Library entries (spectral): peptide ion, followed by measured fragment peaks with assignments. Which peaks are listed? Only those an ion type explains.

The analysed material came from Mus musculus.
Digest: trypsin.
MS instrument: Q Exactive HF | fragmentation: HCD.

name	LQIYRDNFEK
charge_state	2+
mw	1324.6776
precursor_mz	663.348
# mz, Height, annotation
101.071, 128, imm(Q)
102.055, 218, imm(E)
120.081, 418, imm(F)
129.102, 749, y(1)-H2O
130.087, 637, y(1)-NH3
136.076, 268, imm(Y)
147.113, 999, y(1)
225.123, 221, b(2)-NH3
242.150, 774, b(2)
258.146, 319, y(2)-H2O
276.156, 222, y(2)
537.268, 126, y(4)
598.296, 205, y(9)-NH3++
606.807, 340, y(9)++
654.831, 280, parent-NH3++
789.425, 295, b(6)
903.477, 283, b(7)
954.433, 155, y(7)-NH3
971.460, 398, y(7)
1022.548, 268, a(8)
1033.513, 117, b(8)-NH3
1050.538, 320, b(8)
1067.510, 277, y(8)-NH3
1084.543, 816, y(8)
1151.587, 239, a(9)
1179.579, 486, b(9)
//
Est. probability: 0.99